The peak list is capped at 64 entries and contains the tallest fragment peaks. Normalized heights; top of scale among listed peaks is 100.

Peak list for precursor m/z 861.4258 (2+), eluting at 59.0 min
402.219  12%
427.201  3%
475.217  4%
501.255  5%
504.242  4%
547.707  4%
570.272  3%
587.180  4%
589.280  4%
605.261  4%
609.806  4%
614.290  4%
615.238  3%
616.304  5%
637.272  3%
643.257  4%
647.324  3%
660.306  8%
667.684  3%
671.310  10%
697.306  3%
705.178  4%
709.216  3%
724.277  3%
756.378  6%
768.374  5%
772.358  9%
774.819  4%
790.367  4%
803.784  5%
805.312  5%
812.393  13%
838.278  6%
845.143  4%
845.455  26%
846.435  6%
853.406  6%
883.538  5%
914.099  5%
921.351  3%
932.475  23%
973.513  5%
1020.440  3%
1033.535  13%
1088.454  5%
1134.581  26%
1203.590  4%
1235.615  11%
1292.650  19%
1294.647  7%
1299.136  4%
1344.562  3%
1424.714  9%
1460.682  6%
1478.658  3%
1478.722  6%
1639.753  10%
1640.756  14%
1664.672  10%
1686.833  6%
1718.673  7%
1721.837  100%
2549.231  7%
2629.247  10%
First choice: VSGWGTTTSPQVNYPK
Certainty: 0.99
Modified residues: none; Chemical formula: C77H116N20O25; Mass error: -2.9 ppm; Backbone bonds with an ion: 8 of 15; Protein match: Kallikrein-13 (KLK13, Q9UKR3); Residues: 159-174; Organism: Homo sapiens; Observed mass: 1720.837 Da
Matched peaks: {"504.24": "y4-NH3", "570.27": "b6-H2O", "609.81": "y11-NH3 2+", "671.31": "b7-H2O", "768.37": "y14 2+", "772.36": "b8-H2O", "790.37": "b8", "845.46": "y7", "932.48": "y8", "1033.54": "y9", "1134.58": "y10", "1235.62": "y11", "1292.65": "y12", "1460.68": "b14-H2O", "1478.72": "y13", "1721.84": "precursor"}

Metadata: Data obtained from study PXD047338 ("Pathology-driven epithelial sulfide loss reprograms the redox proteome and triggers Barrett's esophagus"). Organism: Homo sapiens. Conditions of this sample: material: esophageal biopsy. Digestion enzyme: trypsin. Which instrument? timsTOF Pro 2.